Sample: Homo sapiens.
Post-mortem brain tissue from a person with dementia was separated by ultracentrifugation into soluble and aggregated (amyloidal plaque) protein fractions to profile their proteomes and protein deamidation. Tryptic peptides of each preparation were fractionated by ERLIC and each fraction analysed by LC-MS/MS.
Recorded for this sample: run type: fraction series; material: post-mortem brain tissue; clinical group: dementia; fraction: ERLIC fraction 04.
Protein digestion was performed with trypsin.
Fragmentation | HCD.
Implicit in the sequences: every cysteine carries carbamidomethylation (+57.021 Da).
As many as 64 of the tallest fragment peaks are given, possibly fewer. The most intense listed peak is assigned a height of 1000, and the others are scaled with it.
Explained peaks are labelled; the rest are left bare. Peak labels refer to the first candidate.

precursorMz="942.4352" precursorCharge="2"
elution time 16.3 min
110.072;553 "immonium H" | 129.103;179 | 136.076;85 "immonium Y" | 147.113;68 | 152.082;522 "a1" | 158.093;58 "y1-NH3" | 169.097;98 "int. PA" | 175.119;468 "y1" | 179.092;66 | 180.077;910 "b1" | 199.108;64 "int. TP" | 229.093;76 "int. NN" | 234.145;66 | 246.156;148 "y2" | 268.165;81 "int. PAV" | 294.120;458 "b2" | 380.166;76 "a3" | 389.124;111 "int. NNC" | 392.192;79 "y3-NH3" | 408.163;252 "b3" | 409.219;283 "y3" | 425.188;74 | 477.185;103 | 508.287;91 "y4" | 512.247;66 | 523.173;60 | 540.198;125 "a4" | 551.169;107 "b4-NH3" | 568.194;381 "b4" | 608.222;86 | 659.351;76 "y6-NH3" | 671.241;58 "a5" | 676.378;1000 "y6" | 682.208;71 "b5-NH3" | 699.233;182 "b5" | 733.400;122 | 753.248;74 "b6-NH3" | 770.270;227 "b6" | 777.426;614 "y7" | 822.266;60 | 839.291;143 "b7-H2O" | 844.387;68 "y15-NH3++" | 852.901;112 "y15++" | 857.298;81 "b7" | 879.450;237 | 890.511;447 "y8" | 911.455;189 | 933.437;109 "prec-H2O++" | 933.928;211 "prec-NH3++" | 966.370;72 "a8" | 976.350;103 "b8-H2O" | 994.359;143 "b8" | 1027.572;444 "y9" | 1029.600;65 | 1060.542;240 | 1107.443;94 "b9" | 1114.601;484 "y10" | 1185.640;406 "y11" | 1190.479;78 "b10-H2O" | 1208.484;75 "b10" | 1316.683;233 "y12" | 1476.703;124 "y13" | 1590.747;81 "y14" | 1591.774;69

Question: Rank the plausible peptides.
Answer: [+42.0106]-HNNCMASHLTPAVYAR
Assignment confidence: 0.99